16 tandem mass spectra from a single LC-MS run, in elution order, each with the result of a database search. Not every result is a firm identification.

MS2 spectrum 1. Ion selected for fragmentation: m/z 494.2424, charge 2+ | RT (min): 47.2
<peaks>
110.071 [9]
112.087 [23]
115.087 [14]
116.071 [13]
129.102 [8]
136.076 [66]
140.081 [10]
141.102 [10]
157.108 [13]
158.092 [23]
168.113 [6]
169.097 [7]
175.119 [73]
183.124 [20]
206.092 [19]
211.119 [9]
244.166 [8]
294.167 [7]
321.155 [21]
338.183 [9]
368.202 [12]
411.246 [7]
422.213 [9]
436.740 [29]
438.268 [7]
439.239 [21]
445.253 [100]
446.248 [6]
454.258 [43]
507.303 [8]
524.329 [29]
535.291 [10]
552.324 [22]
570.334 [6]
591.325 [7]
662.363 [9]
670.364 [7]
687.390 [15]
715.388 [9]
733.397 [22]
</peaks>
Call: RAAS[+79.9663]AIYR
Est. probability: 0.99
Fragment matches: 175.12 (y1) | 338.18 (y2) | 157.11 (y1-H2O) | 158.09 (y1-NH3) | 321.16 (y2-NH3) | 591.33 (y5-H3PO4) | 662.36 (y6-H3PO4) | 733.40 (y7-H3PO4) | 211.12 (b2-NH3) | 368.20 (b4-H3PO4) | 439.24 (b5-H3PO4) | 552.32 (b6-H3PO4) | 715.39 (b7-H3PO4) | 445.25 (p-H3PO4++) | 112.09 (R-NH3 immonium) | 136.08 (Y immonium)

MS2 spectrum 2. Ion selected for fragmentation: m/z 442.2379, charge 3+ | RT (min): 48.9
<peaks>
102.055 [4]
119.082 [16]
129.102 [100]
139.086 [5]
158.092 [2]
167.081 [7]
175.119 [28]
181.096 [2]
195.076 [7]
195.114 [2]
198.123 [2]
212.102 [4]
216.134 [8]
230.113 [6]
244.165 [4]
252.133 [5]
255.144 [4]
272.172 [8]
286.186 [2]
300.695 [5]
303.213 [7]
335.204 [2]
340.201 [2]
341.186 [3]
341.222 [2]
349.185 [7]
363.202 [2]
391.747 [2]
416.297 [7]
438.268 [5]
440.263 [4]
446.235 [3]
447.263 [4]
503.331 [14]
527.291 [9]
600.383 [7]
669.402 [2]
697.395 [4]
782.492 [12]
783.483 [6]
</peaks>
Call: SKTQLS[+79.9663]PSIKR
Est. probability: 0.99
Fragment matches: 175.12 (y1) | 303.21 (y2) | 416.30 (y3) | 503.33 (y4) | 600.38 (y5) | 300.70 (y5++) | 216.13 (b2) | 158.09 (y1-NH3) | 286.19 (y2-NH3) | 669.40 (y6-H3PO4) | 335.20 (y6-H3PO4++) | 782.49 (y7-H3PO4) | 391.75 (y7-H3PO4++) | 198.12 (b2-H2O)

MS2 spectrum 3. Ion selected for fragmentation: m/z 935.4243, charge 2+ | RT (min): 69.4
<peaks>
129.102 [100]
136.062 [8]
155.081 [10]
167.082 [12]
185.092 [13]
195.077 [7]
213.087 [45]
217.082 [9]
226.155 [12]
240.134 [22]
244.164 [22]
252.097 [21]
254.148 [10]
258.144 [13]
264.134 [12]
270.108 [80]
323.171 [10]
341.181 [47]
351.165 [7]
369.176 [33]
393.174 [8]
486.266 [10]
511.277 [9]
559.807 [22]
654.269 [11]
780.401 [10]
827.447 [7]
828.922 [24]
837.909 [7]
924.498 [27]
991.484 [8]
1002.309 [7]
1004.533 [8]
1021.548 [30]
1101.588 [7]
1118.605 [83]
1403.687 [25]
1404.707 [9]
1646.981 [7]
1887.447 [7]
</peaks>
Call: DPGVSES[+79.9663]PPPGRQPNQK
Est. probability: 0.95
Fragment matches: 486.27 (y4) | 827.45 (y7) | 924.50 (y8) | 1021.55 (y9) | 511.28 (y9++) | 1118.61 (y10) | 559.81 (y10++) | 213.09 (b2) | 270.11 (b3) | 369.18 (b4) | 129.10 (y1-H2O) | 258.14 (y2-NH3) | 1004.53 (y9-NH3) | 1101.59 (y10-NH3) | 1403.69 (y13-H3PO4) | 780.40 (y15-H3PO4++) | 828.92 (y16-H3PO4++) | 195.08 (b2-H2O) | 252.10 (b3-H2O) | 351.17 (b4-H2O) | 654.27 (b7-H3PO4) | 185.09 (a2) | 341.18 (a4) | 155.08 (PG internal) | 217.08 (SE internal) | 254.15 (PGV internal)

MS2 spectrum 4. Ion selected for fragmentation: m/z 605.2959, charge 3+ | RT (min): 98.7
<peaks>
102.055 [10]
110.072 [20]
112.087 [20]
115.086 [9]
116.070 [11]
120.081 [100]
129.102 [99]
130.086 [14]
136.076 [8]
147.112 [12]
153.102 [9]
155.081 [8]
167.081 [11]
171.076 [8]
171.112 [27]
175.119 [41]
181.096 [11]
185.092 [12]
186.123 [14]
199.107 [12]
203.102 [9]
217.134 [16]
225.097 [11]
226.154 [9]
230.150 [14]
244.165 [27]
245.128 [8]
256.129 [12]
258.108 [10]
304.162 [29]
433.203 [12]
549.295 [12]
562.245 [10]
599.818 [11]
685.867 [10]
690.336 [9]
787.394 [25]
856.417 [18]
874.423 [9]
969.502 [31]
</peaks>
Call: FPTTATKIS[+79.9663]PKEEER
Est. probability: 0.99
Fragment matches: 175.12 (y1) | 304.16 (y2) | 433.20 (y3) | 562.25 (y4) | 690.34 (y5) | 787.39 (y6) | 245.13 (b2) | 856.42 (y7-H3PO4) | 969.50 (y8-H3PO4) | 549.30 (y9-H3PO4++) | 599.82 (y10-H3PO4++) | 685.87 (y12-H3PO4++) | 217.13 (a2) | 171.11 (PT-CO internal) | 181.10 (PT-H2O internal) | 185.09 (TT-H2O internal) | 199.11 (PT internal) | 203.10 (TT internal) | 226.15 (PK internal) | 230.15 (TK internal) | 102.06 (E immonium) | 112.09 (R-NH3 immonium) | 120.08 (F immonium)

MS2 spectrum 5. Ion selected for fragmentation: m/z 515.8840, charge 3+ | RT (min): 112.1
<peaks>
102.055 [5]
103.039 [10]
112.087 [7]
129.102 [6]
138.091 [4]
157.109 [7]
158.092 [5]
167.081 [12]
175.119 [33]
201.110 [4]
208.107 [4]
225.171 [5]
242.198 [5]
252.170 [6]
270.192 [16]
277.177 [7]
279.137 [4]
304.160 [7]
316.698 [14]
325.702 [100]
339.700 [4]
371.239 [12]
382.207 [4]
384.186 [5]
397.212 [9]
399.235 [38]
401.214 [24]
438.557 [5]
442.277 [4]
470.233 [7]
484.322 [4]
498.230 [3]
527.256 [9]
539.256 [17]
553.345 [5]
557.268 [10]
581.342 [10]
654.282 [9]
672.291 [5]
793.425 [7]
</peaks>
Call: RLEIS[+79.9663]PDSS[+79.9663]PER
Est. probability: 0.95
Close rivals: RLEIS[+79.9663]PDS[+79.9663]SPER (confidence 0.05)
Fragment matches (top candidate): 175.12 (y1) | 304.16 (y2) | 401.21 (y3) | 201.11 (y3++) | 270.19 (b2) | 399.24 (b3) | 157.11 (y1-H2O) | 158.09 (y1-NH3) | 384.19 (y3-NH3) | 470.23 (y4-H3PO4) | 557.27 (y5-H3PO4) | 279.14 (y5-H3PO4++) | 672.29 (y6-H3PO4) | 382.21 (b3-NH3) | 581.34 (b5-H3PO4) | 339.70 (b6-H3PO4++) | 793.43 (b7-H3PO4) | 397.21 (b7-H3PO4++) | 242.20 (a2) | 371.24 (a3) | 102.06 (E immonium) | 112.09 (R-NH3 immonium)

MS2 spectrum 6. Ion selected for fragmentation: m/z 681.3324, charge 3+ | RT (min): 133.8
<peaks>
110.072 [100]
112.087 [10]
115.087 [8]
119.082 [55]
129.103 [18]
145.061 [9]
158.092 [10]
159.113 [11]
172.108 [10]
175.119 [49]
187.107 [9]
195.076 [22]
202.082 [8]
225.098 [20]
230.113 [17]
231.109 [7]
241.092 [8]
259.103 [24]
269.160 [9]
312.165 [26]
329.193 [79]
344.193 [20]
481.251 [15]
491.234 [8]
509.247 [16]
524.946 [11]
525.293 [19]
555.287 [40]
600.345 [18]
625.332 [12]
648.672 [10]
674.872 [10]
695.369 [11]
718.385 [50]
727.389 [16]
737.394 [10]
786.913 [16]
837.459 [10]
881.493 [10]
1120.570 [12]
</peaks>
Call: SGGGLHSVAEGVRLS[+79.9663]PEPGR
Est. probability: 0.99
Fragment matches: 175.12 (y1) | 329.19 (y3) | 555.29 (y5) | 145.06 (b2) | 202.08 (b3) | 259.10 (b4) | 509.25 (b6) | 158.09 (y1-NH3) | 312.17 (y3-NH3) | 737.39 (y7-H3PO4) | 525.29 (y10-H3PO4++) | 625.33 (y12-H3PO4++) | 674.87 (y13-H3PO4++) | 718.39 (y14-H3PO4++) | 786.91 (y15-H3PO4++) | 241.09 (b4-H2O) | 491.23 (b6-H2O) | 695.37 (b15-H3PO4++) | 231.11 (a4) | 481.25 (a6) | 648.67 (p-H3PO4+++) | 159.11 (SV-CO internal) | 187.11 (SV internal) | 225.10 (HS internal) | 110.07 (H immonium) | 112.09 (R-NH3 immonium)

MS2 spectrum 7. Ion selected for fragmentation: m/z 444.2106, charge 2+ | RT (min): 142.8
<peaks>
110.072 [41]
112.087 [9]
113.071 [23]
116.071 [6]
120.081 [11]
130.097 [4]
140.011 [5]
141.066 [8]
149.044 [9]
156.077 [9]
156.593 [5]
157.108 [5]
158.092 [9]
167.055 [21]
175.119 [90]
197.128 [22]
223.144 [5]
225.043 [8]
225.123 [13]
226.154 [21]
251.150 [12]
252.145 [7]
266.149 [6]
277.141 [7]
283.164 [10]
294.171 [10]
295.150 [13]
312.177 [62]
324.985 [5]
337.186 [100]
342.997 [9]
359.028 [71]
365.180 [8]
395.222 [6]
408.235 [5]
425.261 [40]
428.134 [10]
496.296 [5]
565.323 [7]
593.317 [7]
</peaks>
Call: [-17.0265]-QLS[+79.9663]ALHR
Est. probability: 0.99
Fragment matches: 175.12 (y1) | 312.18 (y2) | 425.26 (y3) | 496.30 (y4) | 225.12 (b2) | 157.11 (y1-H2O) | 158.09 (y1-NH3) | 295.15 (y2-NH3) | 408.24 (y3-NH3) | 565.32 (y5-H3PO4) | 283.16 (y5-H3PO4++) | 365.18 (b4-H3PO4) | 197.13 (a2) | 395.22 (p-H3PO4++) | 251.15 (LH internal) | 110.07 (H immonium) | 112.09 (R-NH3 immonium)

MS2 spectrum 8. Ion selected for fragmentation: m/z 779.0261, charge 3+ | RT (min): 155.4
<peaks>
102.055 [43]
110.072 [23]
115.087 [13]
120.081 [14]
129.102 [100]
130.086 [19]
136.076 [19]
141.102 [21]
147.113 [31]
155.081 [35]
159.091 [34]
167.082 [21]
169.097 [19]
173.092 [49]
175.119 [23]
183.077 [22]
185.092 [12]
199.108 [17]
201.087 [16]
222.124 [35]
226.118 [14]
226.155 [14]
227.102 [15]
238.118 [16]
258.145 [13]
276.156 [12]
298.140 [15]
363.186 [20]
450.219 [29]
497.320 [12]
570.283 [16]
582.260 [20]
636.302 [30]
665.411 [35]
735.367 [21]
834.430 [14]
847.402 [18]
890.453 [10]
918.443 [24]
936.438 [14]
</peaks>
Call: EAEGGRPPAATS[+79.9663]PAEVVWSSEK
Est. probability: 0.80
Close rivals: EAEGGRPPAAT[+79.9663]SPAEVVWSSEK (confidence 0.10)
Fragment matches (top candidate): 147.11 (y1) | 276.16 (y2) | 363.19 (y3) | 450.22 (y4) | 636.30 (y5) | 735.37 (y6) | 834.43 (y7) | 201.09 (b2) | 129.10 (y1-H2O) | 130.09 (y1-NH3) | 258.15 (y2-H2O) | 183.08 (b2-H2O) | 582.26 (b6-H2O) | 847.40 (b9-H2O) | 918.44 (b10-H2O) | 102.06 (a1) | 173.09 (a2) | 141.10 (PA-CO internal) | 169.10 (PA internal) | 298.14 (PAE internal) | 159.09 (W immonium)

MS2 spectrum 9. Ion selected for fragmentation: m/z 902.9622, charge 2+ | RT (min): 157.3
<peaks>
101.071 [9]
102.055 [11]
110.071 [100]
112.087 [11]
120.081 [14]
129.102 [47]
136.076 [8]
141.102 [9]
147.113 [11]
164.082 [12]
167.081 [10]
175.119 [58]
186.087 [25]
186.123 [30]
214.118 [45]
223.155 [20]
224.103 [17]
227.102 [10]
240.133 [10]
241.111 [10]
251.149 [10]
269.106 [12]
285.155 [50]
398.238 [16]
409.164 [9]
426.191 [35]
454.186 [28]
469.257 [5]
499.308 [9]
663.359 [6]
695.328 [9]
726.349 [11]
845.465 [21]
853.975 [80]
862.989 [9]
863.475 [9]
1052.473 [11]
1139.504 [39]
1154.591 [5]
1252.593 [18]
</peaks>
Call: NVALLSQLYHS[+79.9663]PARR
Est. probability: 0.75
Close rivals: NVALLSQLY[+79.9663]HSPARR (confidence 0.05); NVALLS[+79.9663]QLYHSPARR (confidence 0.05)
Fragment matches (top candidate): 175.12 (y1) | 499.31 (y4) | 214.12 (b2) | 285.16 (b3) | 398.24 (b4) | 186.12 (a2) | 853.98 (p-H3PO4++) | 101.07 (Q immonium) | 110.07 (H immonium) | 112.09 (R-NH3 immonium) | 136.08 (Y immonium)

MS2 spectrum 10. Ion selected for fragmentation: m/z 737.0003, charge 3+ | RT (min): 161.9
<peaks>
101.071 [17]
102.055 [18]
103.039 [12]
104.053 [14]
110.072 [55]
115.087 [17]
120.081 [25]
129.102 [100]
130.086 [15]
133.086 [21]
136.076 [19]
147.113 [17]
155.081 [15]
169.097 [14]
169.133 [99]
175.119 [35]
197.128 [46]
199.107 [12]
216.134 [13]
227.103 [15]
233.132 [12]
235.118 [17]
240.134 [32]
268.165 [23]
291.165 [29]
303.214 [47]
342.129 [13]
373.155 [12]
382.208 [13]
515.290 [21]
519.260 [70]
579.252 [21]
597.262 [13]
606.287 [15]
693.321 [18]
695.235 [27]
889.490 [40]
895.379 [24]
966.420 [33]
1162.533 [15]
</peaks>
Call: AASS[+79.9663]PSNPAALPVASDSSPMGSK
Est. probability: 0.65
Close rivals: AASSPS[+79.9663]NPAALPVASDSSPMGSK (confidence 0.15); AAS[+79.9663]SPSNPAALPVASDSSPMGSK (confidence 0.10)
Fragment matches (top candidate): 147.11 (y1) | 291.17 (y3) | 519.26 (y5) | 606.29 (y6) | 693.32 (y7) | 895.38 (y9) | 966.42 (y10) | 1162.53 (y12) | 695.24 (b7) | 129.10 (y1-H2O) | 130.09 (y1-NH3) | 216.13 (y2-H2O) | 597.26 (b7-H3PO4) | 115.09 (a2) | 240.13 (PAA internal) | 268.17 (PVA internal) | 373.16 (SPMG internal) | 104.05 (M immonium)

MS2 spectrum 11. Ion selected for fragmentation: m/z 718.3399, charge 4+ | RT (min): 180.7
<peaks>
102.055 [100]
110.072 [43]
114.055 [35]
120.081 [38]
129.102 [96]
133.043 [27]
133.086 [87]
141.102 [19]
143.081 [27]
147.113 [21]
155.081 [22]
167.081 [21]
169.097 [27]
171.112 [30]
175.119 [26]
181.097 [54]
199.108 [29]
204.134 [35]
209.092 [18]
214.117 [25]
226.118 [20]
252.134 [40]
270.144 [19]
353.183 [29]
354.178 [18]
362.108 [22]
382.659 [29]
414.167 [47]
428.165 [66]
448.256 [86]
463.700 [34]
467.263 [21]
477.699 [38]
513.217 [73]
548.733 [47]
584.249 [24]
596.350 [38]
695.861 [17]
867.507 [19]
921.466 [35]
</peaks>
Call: [+42.0106]-AEPPS[+79.9663]PVHC[+57.0215]VAAAAPTATVSEKEPFGK
Est. probability: 0.60
Fragment matches: 147.11 (y1) | 204.13 (y2) | 448.26 (y4) | 921.47 (y8) | 695.86 (y13++) | 114.06 (b1) | 129.10 (y1-H2O) | 214.12 (AAA internal) | 252.13 (APT-H2O internal) | 270.14 (APT internal) | 102.06 (E immonium) | 110.07 (H immonium) | 120.08 (F immonium) | 133.04 (C(cam) immonium)

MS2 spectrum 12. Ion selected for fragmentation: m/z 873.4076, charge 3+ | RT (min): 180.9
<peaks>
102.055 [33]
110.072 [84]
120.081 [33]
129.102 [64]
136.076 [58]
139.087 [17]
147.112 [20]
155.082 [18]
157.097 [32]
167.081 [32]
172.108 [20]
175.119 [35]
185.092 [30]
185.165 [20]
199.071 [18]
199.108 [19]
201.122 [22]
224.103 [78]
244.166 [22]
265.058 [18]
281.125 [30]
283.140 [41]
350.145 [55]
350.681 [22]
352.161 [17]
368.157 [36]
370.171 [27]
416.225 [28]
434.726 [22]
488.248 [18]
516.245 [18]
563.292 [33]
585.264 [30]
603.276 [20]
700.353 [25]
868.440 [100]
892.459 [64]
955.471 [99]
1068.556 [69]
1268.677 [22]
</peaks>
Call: S[+79.9663]PGGSPGQSPPTGYSILSPAHFSGPR
Est. probability: 0.45
Close rivals: SPGGSPGQS[+79.9663]PPTGYSILSPAHFSGPR (confidence 0.35); SPGGS[+79.9663]PGQSPPTGYSILSPAHFSGPR (confidence 0.20)
Fragment matches (top candidate): 175.12 (y1) | 416.23 (y4) | 563.29 (y5) | 700.35 (y6) | 350.68 (y6++) | 868.44 (y8) | 434.73 (y8++) | 955.47 (y9) | 1068.56 (y10) | 1268.68 (y12) | 892.46 (y17++) | 265.06 (b2) | 167.08 (b2-H3PO4) | 224.10 (b3-H3PO4) | 281.13 (b4-H3PO4) | 368.16 (b5-H3PO4) | 155.08 (PG internal) | 157.10 (SP-CO internal) | 185.09 (SP internal) | 199.11 (PT internal) | 201.12 (SI internal) | 283.14 (PGQ internal) | 370.17 (SPGQ internal) | 516.25 (PPTGY internal) | 603.28 (PPTGYS internal) | 110.07 (H immonium) | 120.08 (F immonium) | 136.08 (Y immonium)

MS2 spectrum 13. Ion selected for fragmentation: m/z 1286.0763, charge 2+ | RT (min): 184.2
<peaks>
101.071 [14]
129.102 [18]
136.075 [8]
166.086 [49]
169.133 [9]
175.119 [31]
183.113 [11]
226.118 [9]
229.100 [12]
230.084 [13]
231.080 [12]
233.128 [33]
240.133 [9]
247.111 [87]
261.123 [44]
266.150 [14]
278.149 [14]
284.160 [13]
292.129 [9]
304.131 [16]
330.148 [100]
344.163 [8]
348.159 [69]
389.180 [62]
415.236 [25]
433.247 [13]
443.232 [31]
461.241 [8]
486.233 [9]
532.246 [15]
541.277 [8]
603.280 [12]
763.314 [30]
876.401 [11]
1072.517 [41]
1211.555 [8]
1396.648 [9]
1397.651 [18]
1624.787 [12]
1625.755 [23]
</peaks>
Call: VM[+15.9949]TIPYQPMPASS[+79.9663]PVIC[+57.0215]AGGQDR
Est. probability: 0.85
Close rivals: VM[+15.9949]TIPYQPMPAS[+79.9663]SPVIC[+57.0215]AGGQDR (confidence 0.10)
Fragment matches (top candidate): 175.12 (y1) | 532.25 (y5) | 603.28 (y6) | 763.31 (y7) | 876.40 (y8) | 1072.52 (y10) | 247.11 (b2) | 348.16 (b3) | 461.24 (b4) | 183.11 (b2-CH4SO) | 229.10 (b2-H2O) | 284.16 (b3-CH4SO) | 330.15 (b3-H2O) | 443.23 (b4-H2O) | 433.25 (a4) | 226.12 (QP internal) | 233.13 (PY-CO internal) | 261.12 (PY internal) | 292.13 (YQ internal) | 389.18 (PYQ internal) | 486.23 (PYQP internal) | 541.28 (PVIC[+57.0215]A internal) | 101.07 (Q immonium) | 136.08 (Y immonium)

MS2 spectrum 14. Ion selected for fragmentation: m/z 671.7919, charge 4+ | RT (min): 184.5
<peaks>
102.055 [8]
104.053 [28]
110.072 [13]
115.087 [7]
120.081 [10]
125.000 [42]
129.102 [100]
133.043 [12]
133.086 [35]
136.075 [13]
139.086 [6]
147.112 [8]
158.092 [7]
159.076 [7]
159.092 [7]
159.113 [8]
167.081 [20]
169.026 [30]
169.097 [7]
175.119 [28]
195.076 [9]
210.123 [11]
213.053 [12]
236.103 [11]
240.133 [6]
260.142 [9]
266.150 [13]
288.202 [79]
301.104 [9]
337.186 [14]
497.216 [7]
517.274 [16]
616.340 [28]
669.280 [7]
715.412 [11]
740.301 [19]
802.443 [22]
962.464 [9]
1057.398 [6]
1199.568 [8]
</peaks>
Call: MKPPAAC[+57.0215]AGDMADAAS[+79.9663]PC[+57.0215]SVVNDLR
Est. probability: 0.90
Fragment matches: 175.12 (y1) | 288.20 (y2) | 517.27 (y4) | 616.34 (y5) | 715.41 (y6) | 802.44 (y7) | 962.46 (y8) | 260.14 (b2) | 158.09 (y1-NH3) | 1199.57 (y11-H3PO4) | 240.13 (PAA internal) | 266.15 (PPA internal) | 337.19 (PPAA internal) | 497.22 (PPAAC[+57.0215] internal) | 104.05 (M immonium) | 133.04 (C(cam) immonium)

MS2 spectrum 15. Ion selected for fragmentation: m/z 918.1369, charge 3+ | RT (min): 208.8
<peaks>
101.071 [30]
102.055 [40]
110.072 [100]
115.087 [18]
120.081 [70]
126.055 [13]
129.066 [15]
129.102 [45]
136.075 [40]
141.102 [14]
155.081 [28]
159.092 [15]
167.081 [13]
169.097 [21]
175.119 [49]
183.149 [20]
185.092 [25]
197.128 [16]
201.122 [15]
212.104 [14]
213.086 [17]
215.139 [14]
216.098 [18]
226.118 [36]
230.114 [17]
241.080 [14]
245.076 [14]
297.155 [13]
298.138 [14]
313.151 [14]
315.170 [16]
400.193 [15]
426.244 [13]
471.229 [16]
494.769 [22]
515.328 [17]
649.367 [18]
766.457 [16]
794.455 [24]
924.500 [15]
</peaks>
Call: RSSS[+79.9663]APLIHGLSDLSQVFQPYTLR
Est. probability: 0.40
Close rivals: RSS[+79.9663]SAPLIHGLSDLSQVFQPYTLR (confidence 0.25); RS[+79.9663]SSAPLIHGLSDLSQVFQPYTLR (confidence 0.20)
Fragment matches (top candidate): 175.12 (y1) | 649.37 (y5) | 924.50 (y7) | 400.19 (b4-H3PO4) | 241.08 (b4-NH3++) | 471.23 (b5-H3PO4) | 794.46 (b8-H3PO4) | 494.77 (b10-H3PO4++) | 141.10 (AP-CO internal) | 169.10 (AP internal) | 197.13 (TL-H2O internal) | 201.12 (LS internal) | 215.14 (TL internal) | 216.10 (SQ internal) | 226.12 (QP internal) | 101.07 (Q immonium) | 110.07 (H immonium) | 120.08 (F immonium) | 136.08 (Y immonium)

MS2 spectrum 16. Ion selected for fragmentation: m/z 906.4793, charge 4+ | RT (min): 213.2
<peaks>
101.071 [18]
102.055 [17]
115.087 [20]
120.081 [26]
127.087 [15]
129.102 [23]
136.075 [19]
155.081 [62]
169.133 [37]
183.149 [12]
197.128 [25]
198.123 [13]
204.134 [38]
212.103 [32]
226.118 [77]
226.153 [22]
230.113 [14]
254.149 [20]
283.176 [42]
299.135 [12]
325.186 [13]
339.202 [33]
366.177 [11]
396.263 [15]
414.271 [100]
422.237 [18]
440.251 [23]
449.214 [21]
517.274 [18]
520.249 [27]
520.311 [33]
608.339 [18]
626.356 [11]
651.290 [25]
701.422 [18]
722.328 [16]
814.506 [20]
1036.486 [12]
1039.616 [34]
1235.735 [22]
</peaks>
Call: AT[+79.9663]SGPAAMASQVLTQSAQLALGPGVPVPQLTSVPLGK
Est. probability: 0.20
Close rivals: ATSGPAAMAS[+79.9663]QVLTQSAQLALGPGVPVPQLTSVPLGK (confidence 0.15); ATSGPAAMASQVLTQS[+79.9663]AQLALGPGVPVPQLTSVPLGK (confidence 0.10); ATS[+79.9663]GPAAMASQVLTQSAQLALGPGVPVPQLTSVPLGK (confidence 0.10)
Fragment matches (top candidate): 204.13 (y2) | 414.27 (y4) | 701.42 (y7) | 814.51 (y8) | 1039.62 (y10) | 520.31 (y10++) | 1235.74 (y12) | 129.10 (y1-H2O) | 396.26 (y4-H2O) | 155.08 (b2-H3PO4) | 299.14 (b4-H3PO4) | 212.10 (GPG internal) | 226.12 (GPA internal) | 254.15 (PGV internal) | 325.19 (VPQ internal) | 339.20 (PQL internal) | 422.24 (PVPQ internal) | 440.25 (PQLT internal) | 626.36 (PQLTSV internal) | 101.07 (Q immonium)

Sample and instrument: Sample species: Homo sapiens. Recorded for this sample: health: multiple myeloma; strain: MM.1S; extract: phosphopeptide enrichment (Fe3+-IMAC). The peptides come from proteins digested with trypsin. Spectra from Q Exactive Plus, fragmentation method HCD.